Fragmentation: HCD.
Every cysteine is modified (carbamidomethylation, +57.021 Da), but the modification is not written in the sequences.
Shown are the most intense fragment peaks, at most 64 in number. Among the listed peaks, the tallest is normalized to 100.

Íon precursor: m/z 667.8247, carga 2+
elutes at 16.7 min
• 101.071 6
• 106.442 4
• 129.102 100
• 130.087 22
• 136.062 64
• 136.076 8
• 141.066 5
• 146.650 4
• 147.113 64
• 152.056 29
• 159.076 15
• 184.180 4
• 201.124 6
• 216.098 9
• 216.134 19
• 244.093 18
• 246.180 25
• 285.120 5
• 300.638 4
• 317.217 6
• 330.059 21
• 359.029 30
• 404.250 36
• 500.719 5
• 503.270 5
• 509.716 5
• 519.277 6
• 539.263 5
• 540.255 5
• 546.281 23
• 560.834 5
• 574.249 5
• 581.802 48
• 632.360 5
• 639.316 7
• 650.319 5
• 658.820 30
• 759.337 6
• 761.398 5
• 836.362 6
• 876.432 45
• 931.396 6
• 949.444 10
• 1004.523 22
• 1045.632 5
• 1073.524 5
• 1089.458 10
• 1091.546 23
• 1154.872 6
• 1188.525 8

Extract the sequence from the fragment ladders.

Precursor m/z = 667.8247, charge = 2+, neutral mass = 1333.635 Da.

y series read C-terminus first; origin at water plus a proton (19.018):
y1 147.113: +128.095 = K
y2 246.180: +99.067 = V
y3 317.217: +71.037 = A
y4 404.250: +87.033 = S
y5 519.277: +115.027 = D
y6 632.360: +113.083 = L/I
y7 761.398: +129.038 = E
y8 876.432: +115.034 = D
y9 1004.523: +128.091 = K
y10 1091.546: +87.023 = S
What remains between the final y ion and the whole peptide (MH+)? 243.10 = a gap (could be D + Q, or E + N, or G + W, in either order)

Here is the b series, read from the N-terminus and starting from a proton (1.007):
b 244.093: +243.086 = a gap (could be D + Q, or E + N, or G + W, in either order)
b 574.249: +330.156 = an unresolved gap
b 931.396: +357.147 = an unresolved gap
b 1089.458: +158.062 = a gap (could be A + S, or G + T, in either order)
b 1188.525: +99.067 = V
The last b ion falls 128.11 short of MH+ minus water, which corresponds to K

What the steps support is <gap 243.086>SKDELDSAVK; they leave the rest open. Each L may be isoleucine.

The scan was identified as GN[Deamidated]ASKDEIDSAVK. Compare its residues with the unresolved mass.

GN[Deamidated]A accounts for the 243.086 gap (calc. 243.086).
The whole peptide comes to 1333.636 Da, against 1333.635 measured.

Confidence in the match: very high, 99%
Explained peaks: 129.102 = y1-H2O; 130.087 = y1-NH3; 141.066 = int(AS-H2O); 147.113 = y1; 159.076 = int(AS); 216.098 = a3; 216.134 = int(SK); 244.093 = b3; 246.180 = y2; 317.217 = y3; 404.250 = y4; 500.719 = b10-H2O 2+; 509.716 = b10 2+; 519.277 = y5; 546.281 = y10 2+; 574.249 = b6; 581.802 = y11 2+; 632.360 = y6; 639.316 = y12 2+; 658.820 = p-H2O 2+; 761.398 = y7; 876.432 = y8; 931.396 = b9; 1004.523 = y9; 1089.458 = b11; 1091.546 = y10; 1188.525 = b12